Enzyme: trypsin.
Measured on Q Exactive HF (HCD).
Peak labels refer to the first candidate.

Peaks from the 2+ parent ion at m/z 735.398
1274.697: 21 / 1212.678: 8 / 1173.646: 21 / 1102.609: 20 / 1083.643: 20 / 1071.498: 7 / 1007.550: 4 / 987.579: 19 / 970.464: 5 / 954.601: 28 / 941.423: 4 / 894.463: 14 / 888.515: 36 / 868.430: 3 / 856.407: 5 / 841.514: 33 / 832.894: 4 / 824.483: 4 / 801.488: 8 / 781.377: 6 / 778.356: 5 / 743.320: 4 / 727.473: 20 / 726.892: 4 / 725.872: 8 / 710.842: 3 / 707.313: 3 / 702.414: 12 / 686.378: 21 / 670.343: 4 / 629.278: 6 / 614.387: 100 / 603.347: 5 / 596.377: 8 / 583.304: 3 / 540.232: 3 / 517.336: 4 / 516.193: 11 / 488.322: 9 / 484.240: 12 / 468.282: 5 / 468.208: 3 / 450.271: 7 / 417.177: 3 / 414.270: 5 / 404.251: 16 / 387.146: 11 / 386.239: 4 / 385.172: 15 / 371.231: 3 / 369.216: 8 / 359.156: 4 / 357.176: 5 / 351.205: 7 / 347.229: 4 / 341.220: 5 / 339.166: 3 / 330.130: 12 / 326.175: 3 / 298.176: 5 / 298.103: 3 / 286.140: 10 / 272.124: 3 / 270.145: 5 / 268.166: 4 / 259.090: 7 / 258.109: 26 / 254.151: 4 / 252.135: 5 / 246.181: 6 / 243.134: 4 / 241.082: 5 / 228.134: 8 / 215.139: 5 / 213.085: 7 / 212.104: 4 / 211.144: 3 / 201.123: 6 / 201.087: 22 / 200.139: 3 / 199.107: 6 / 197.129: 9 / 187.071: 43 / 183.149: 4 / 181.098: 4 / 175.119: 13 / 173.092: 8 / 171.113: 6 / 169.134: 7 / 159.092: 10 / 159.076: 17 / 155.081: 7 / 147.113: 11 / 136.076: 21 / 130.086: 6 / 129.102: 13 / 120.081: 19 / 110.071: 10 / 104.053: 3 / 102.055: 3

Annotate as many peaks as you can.
147.113 y(1) +K
246.181 y(2) +V
347.229 y(3) +T
404.251 y(4) +G
517.336 y(5) +I
614.387 y(6) +P
727.473 y(7) +I
841.514 y(8) +N
954.601 y(9) +L
1083.643 y(10) +E
1212.678 y(11) +E
187.071 b(2) +DA
258.109 b(3) +A
387.146 b(4) +E
516.193 b(5) +E
629.278 b(6) +L
743.320 b(7) +N
856.407 b(8) +I
129.102 y(1)-H2O
130.086 y(1)-NH3
386.239 y(4)-H2O
596.377 y(6)-H2O
824.483 y(8)-NH3
159.076 a(2)
359.156 a(4)
726.892 prec-NH3²⁺
268.166 int. PIG
272.124 int. AAE
330.130 int. AEE
339.166 int. ELN-H2O
341.220 int. LNI
357.176 int. ELN
371.231 int. IGTV
468.282 int. PIGTV
102.055 E immonium

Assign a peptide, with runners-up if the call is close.
1. DAAEELNIPIGTVK - secure, 99%
Likely interfering peptide: VPTADVSVVDLTVR (2+, m/z 735.91): y(1) 175.119, b(2) 197.129, b(3) 298.176, b(4) 369.216, b(5) 484.240, y(4) 488.322, y(5) 603.347, b(7) 670.343, y(6) 702.414, y(7) 801.488, y(8) 888.515, y(9) 987.579, y(10) 1102.609, y(11) 1173.646, y(12) 1274.697